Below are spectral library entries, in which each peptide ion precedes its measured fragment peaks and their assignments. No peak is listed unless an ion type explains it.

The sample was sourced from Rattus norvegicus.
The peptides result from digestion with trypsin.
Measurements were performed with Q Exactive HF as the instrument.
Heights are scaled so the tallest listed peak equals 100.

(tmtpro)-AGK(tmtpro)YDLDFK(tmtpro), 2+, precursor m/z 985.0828
Mz = 305.214, abundance = 5, label = cleaved tag
Mz = 348.257, abundance = 2, label = a1
Mz = 376.251, abundance = 4, label = b1
Mz = 451.320, abundance = 6, label = y1
Mz = 598.388, abundance = 16, label = y2
Mz = 713.415, abundance = 4, label = y3
Mz = 826.499, abundance = 10, label = y4
Mz = 837.580, abundance = 2, label = a3
Mz = 865.575, abundance = 6, label = b3
Mz = 941.526, abundance = 3, label = y5
Mz = 1000.644, abundance = 2, label = a4
Mz = 1028.640, abundance = 4, label = b4
Mz = 1104.591, abundance = 4, label = y6
Mz = 1143.667, abundance = 18, label = b5
Mz = 1256.749, abundance = 4, label = b6
Mz = 1371.776, abundance = 24, label = b7
Mz = 1490.848, abundance = 1, label = a8
Mz = 1518.844, abundance = 4, label = b8
Mz = 1593.914, abundance = 6, label = y8
Mz = 1969.158, abundance = 100, label = precursor
Posterior probability: 99%

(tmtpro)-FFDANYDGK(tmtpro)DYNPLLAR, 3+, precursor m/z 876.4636
Mz = 120.081, abundance = 3, label = immonium F
Mz = 136.076, abundance = 5, label = immonium Y
Mz = 175.119, abundance = 13, label = y1
Mz = 246.156, abundance = 4, label = y2
Mz = 305.215, abundance = 6, label = cleaved tag
Mz = 359.240, abundance = 3, label = y3
Mz = 424.288, abundance = 4, label = a1
Mz = 452.283, abundance = 12, label = b1
Mz = 552.350, abundance = 2, label = y5-NH3
Mz = 569.377, abundance = 13, label = y5
Mz = 599.352, abundance = 4, label = b2
Mz = 666.393, abundance = 3, label = y6-NH3
Mz = 683.420, abundance = 5, label = y6
Mz = 714.379, abundance = 24, label = b3
Mz = 846.483, abundance = 40, label = y7
Mz = 899.458, abundance = 10, label = b5
Mz = 961.511, abundance = 8, label = y8
Mz = 1062.522, abundance = 4, label = b6
Mz = 1177.548, abundance = 15, label = b7
Mz = 1450.835, abundance = 38, label = y10
Mz = 1565.862, abundance = 6, label = y11
Mz = 1666.871, abundance = 3, label = b9
Mz = 1728.925, abundance = 6, label = y12
Mz = 1781.899, abundance = 12, label = b10
Mz = 1842.965, abundance = 5, label = y13
Mz = 1914.005, abundance = 21, label = y14
Mz = 1944.963, abundance = 3, label = b11
Mz = 2029.031, abundance = 4, label = y15
Mz = 2031.014, abundance = 2, label = a12
Mz = 2040.990, abundance = 2, label = b12-H2O
Mz = 2059.005, abundance = 13, label = b12
Mz = 2156.064, abundance = 3, label = b13
Mz = 2176.100, abundance = 9, label = y16
Mz = 2269.143, abundance = 3, label = b14
Mz = 2627.375, abundance = 100, label = precursor
Posterior probability: 99%

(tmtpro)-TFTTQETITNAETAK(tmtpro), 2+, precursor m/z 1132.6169
Mz = 305.214, abundance = 30, label = cleaved tag
Mz = 378.267, abundance = 7, label = a1
Mz = 406.262, abundance = 52, label = b1
Mz = 451.319, abundance = 85, label = y1
Mz = 522.357, abundance = 55, label = y2
Mz = 525.335, abundance = 10, label = a2
Mz = 553.330, abundance = 40, label = b2
Mz = 623.404, abundance = 74, label = y3
Mz = 626.384, abundance = 8, label = a3
Mz = 654.378, abundance = 47, label = b3
Mz = 734.437, abundance = 8, label = y4-H2O
Mz = 737.415, abundance = 13, label = b4-H2O
Mz = 752.447, abundance = 42, label = y4
Mz = 755.426, abundance = 38, label = b4
Mz = 823.484, abundance = 46, label = y5
Mz = 855.488, abundance = 11, label = a5
Mz = 865.473, abundance = 14, label = b5-H2O
Mz = 883.484, abundance = 48, label = b5
Mz = 937.526, abundance = 47, label = y6
Mz = 984.531, abundance = 13, label = a6
Mz = 1012.526, abundance = 78, label = b6
Mz = 1020.564, abundance = 8, label = y7-H2O
Mz = 1038.574, abundance = 100, label = y7
Mz = 1085.580, abundance = 9, label = a7
Mz = 1095.564, abundance = 33, label = b7-H2O
Mz = 1113.575, abundance = 89, label = b7
Mz = 1123.611, abundance = 43, label = precursor-H2O++
Mz = 1151.659, abundance = 32, label = y8
Mz = 1198.663, abundance = 11, label = a8
Mz = 1208.647, abundance = 40, label = b8-H2O
Mz = 1226.658, abundance = 58, label = b8
Mz = 1252.706, abundance = 49, label = y9
Mz = 1309.695, abundance = 10, label = b9-H2O
Mz = 1327.707, abundance = 37, label = b9
Mz = 1363.737, abundance = 8, label = y10-H2O
Mz = 1381.749, abundance = 36, label = y10
Mz = 1441.747, abundance = 28, label = b10
Mz = 1509.809, abundance = 15, label = y11
Mz = 1512.786, abundance = 34, label = b11
Mz = 1610.855, abundance = 20, label = y12
Mz = 1641.827, abundance = 29, label = b12
Mz = 1711.903, abundance = 13, label = y13
Mz = 1742.876, abundance = 12, label = b13
Mz = 1813.912, abundance = 10, label = b14
Mz = 1858.971, abundance = 12, label = y14
Posterior probability: 99%

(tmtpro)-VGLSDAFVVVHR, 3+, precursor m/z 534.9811
Mz = 110.071, abundance = 48, label = immonium H
Mz = 120.081, abundance = 100, label = immonium F
Mz = 158.092, abundance = 4, label = y1-NH3
Mz = 171.149, abundance = 7, label = int VV-CO
Mz = 175.119, abundance = 34, label = y1
Mz = 191.118, abundance = 4, label = int AF-CO
Mz = 199.144, abundance = 4, label = int VV
Mz = 203.066, abundance = 10, label = int SD
Mz = 219.113, abundance = 3, label = int AF
Mz = 219.149, abundance = 9, label = int FV-CO
Mz = 237.135, abundance = 5, label = int VH
Mz = 247.144, abundance = 5, label = int FV
Mz = 274.103, abundance = 5, label = int SDA
Mz = 295.151, abundance = 16, label = y2-NH3
Mz = 305.214, abundance = 7, label = cleaved tag
Mz = 312.178, abundance = 16, label = y2
Mz = 336.203, abundance = 4, label = int VVH
Mz = 346.213, abundance = 3, label = int FVV
Mz = 376.288, abundance = 6, label = a1
Mz = 394.220, abundance = 7, label = y3-NH3
Mz = 404.283, abundance = 24, label = b1
Mz = 411.246, abundance = 38, label = y3
Mz = 461.304, abundance = 69, label = b2
Mz = 493.288, abundance = 6, label = y4-NH3
Mz = 510.315, abundance = 86, label = y4
Mz = 546.394, abundance = 9, label = a3
Mz = 574.388, abundance = 47, label = b3
Mz = 592.356, abundance = 5, label = y5-NH3
Mz = 609.383, abundance = 78, label = y5
Mz = 643.409, abundance = 11, label = b4-H2O
Mz = 661.421, abundance = 15, label = b4
Mz = 739.424, abundance = 3, label = y6-NH3
Mz = 756.451, abundance = 45, label = y6
Mz = 758.436, abundance = 7, label = b5-H2O
Mz = 776.447, abundance = 100, label = b5
Mz = 819.490, abundance = 6, label = a6
Mz = 827.489, abundance = 18, label = y7
Mz = 847.484, abundance = 69, label = b6
Mz = 942.516, abundance = 10, label = y8
Mz = 966.558, abundance = 7, label = a7
Mz = 994.553, abundance = 19, label = b7
Mz = 1029.547, abundance = 8, label = y9
Mz = 1093.622, abundance = 3, label = b8
Mz = 1199.652, abundance = 2, label = y11
Posterior probability: 99%

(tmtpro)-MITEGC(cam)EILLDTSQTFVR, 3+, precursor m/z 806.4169
Mz = 120.081, abundance = 2, label = immonium F
Mz = 175.119, abundance = 16, label = y1
Mz = 197.128, abundance = 3, label = int IT-H2O
Mz = 199.071, abundance = 10, label = int DT-H2O
Mz = 199.180, abundance = 8, label = int IL-CO
Mz = 213.087, abundance = 2, label = int TE-H2O
Mz = 215.139, abundance = 3, label = int IT
Mz = 217.082, abundance = 2, label = int DT
Mz = 218.059, abundance = 5, label = int GC(cam)
Mz = 227.175, abundance = 4, label = int IL
Mz = 231.097, abundance = 3, label = int TE
Mz = 274.187, abundance = 5, label = y2
Mz = 290.080, abundance = 9, label = int C(cam)E
Mz = 347.102, abundance = 8, label = int EGC(cam)
Mz = 421.255, abundance = 6, label = y3
Mz = 436.255, abundance = 14, label = b1
Mz = 522.303, abundance = 10, label = y4
Mz = 549.339, abundance = 32, label = b2
Mz = 632.376, abundance = 13, label = b3-H2O
Mz = 650.386, abundance = 3, label = b3
Mz = 737.394, abundance = 21, label = y6
Mz = 751.434, abundance = 3, label = a4
Mz = 761.418, abundance = 21, label = b4-H2O
Mz = 779.429, abundance = 41, label = b4
Mz = 818.439, abundance = 5, label = b5-H2O
Mz = 820.431, abundance = 4, label = y7-H2O
Mz = 836.450, abundance = 58, label = b5
Mz = 838.441, abundance = 50, label = y7
Mz = 935.458, abundance = 10, label = y8-H2O
Mz = 936.446, abundance = 4, label = y8-NH3
Mz = 953.468, abundance = 87, label = y8
Mz = 968.485, abundance = 6, label = a6
Mz = 996.481, abundance = 24, label = b6
Mz = 1048.539, abundance = 12, label = y9-H2O
Mz = 1066.552, abundance = 79, label = y9
Mz = 1097.529, abundance = 10, label = a7
Mz = 1107.511, abundance = 5, label = b7-H2O
Mz = 1125.523, abundance = 100, label = b7
Mz = 1161.625, abundance = 7, label = y10-H2O
Mz = 1179.636, abundance = 55, label = y10
Mz = 1210.614, abundance = 3, label = a8
Mz = 1238.608, abundance = 25, label = b8
Mz = 1292.721, abundance = 11, label = y11
Mz = 1351.693, abundance = 6, label = b9
Mz = 1421.763, abundance = 4, label = y12
Posterior probability: 99%